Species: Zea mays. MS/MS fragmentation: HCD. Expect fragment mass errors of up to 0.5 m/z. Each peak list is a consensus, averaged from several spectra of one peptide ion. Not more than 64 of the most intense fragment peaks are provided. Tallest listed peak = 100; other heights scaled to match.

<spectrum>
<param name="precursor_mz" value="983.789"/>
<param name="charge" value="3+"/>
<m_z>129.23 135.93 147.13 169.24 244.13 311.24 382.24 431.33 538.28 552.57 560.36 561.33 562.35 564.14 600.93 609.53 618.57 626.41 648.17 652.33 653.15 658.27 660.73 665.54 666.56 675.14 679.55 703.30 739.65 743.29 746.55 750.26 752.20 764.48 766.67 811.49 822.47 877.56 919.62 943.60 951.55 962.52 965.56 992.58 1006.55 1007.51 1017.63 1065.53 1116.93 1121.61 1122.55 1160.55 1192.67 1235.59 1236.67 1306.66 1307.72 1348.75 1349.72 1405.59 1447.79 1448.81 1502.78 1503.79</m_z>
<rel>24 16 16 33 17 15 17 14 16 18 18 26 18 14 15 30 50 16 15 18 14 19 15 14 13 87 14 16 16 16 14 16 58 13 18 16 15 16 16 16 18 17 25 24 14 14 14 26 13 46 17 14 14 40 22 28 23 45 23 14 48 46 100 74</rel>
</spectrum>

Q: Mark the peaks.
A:
y1-H2O: 129.23
y1: 147.13
y4: 431.33
b5: 538.28
y5: 560.36
b10++ or y10++: 561.33
b11++: 618.57
b12++: 675.14
y13++: 703.30
y7: 746.55
y14++: 752.20
b15++: 822.47
y8: 877.56
b9: 992.58
y9: 1006.55
y10 or b10: 1121.61
y11: 1192.67
b11: 1235.59
b11 iso1: 1236.67
y12: 1306.66
y12 iso1: 1307.72
b12: 1348.75
b12 iso1: 1349.72
y13: 1405.59
b13: 1447.79
b13 iso1: 1448.81
y14: 1502.78
y14 iso1: 1503.79

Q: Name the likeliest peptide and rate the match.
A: AVTEHPDQNENLVPVNADEMADEGLNK
How sure: 99%
Other candidates: -

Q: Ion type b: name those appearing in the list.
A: b5, b9, b11, b12, b13 and b15.